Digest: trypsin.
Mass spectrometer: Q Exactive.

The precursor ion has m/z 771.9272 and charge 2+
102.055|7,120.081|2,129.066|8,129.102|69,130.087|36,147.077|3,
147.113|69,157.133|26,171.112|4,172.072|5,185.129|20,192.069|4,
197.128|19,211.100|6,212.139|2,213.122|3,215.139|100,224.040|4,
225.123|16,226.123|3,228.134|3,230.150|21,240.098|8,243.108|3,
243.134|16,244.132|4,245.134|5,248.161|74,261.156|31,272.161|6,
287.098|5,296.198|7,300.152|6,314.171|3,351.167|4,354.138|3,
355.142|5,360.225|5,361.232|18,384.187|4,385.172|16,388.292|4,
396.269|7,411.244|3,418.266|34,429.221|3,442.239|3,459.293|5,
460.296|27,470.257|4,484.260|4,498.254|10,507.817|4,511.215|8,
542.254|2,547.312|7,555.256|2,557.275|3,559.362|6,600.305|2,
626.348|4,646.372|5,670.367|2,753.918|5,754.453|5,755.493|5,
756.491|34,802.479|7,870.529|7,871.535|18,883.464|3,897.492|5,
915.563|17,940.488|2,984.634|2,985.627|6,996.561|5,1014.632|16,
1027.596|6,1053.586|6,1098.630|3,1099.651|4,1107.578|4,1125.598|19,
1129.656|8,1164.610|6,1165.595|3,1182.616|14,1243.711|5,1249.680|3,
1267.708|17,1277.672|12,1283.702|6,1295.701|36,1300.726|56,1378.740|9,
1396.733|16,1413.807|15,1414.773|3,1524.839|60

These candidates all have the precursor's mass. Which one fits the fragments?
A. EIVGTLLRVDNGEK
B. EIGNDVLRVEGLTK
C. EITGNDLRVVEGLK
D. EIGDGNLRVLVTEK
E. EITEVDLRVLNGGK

Final answer: B, EIGNDVLRVEGLTK. Matching the b and y ions to the spectrum gives 6 for A, 21 for B, 5 for C, 8 for D and 7 for E.

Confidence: very high, 99%
Peak annotations:
147.113	y1
248.161	y2
418.266	y4
547.312	y5
646.372	y6
802.479	y7
915.563	y8
1014.632	y9
507.817	y9++
1129.656	y10
1243.711	y11
1300.726	y12
1413.807	y13
243.134	b2
300.152	b3
897.492	b8
996.561	b9
1125.598	b10
1182.616	b11
1295.701	b12
1396.733	b13
129.102	y1-H2O
130.087	y1-NH3
230.150	y2-H2O
1283.702	y12-NH3
225.123	b2-H2O
511.215	b5-H2O
1107.578	b10-H2O
1164.610	b11-H2O
1165.595	b11-NH3
1277.672	b12-H2O
1378.740	b13-H2O
102.055	a1
215.139	a2
272.161	a3
1267.708	a12
171.112	internal IG
172.072	internal GN
287.098	internal GND
442.239	internal RVEG